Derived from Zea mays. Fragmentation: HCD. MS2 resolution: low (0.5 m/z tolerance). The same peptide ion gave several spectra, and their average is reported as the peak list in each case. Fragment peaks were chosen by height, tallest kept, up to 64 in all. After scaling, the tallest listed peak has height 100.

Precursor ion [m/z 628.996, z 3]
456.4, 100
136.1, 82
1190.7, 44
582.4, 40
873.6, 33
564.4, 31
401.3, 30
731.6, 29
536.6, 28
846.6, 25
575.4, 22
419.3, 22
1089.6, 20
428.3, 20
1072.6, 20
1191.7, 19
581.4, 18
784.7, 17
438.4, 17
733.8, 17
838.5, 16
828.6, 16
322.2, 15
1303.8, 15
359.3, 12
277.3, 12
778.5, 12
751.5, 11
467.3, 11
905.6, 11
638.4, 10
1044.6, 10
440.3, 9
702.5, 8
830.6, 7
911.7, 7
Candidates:
1. PGYTYLTQDDFKPVLK (prob. 99%)
Molecular formula: C89H133N19O26; Theoretical neutral mass: 1883.9669 Da; Share of listed intensity explained: 73%; Backbone bonds with an ion: 9 of 15; Order not fixed by the main ion series: P1-Y3, Q8-D9, F11-K12, V14-K16
Peak labels:
456.4: y4
136.1: immonium Y
1190.7: y10
582.4: b5
564.4: b5-H2O
401.3: b4-H2O
731.6: y6
536.6: y9-H2O 2+
846.6: y7
419.3: b4
1089.6: y9
1072.6: y9-NH3
1191.7: y10 13C
784.7: y13 2+
438.4: y4-H2O
733.8: y12 2+
828.6: y7-H2O
1303.8: y11
359.3: y3
778.5: b7-H2O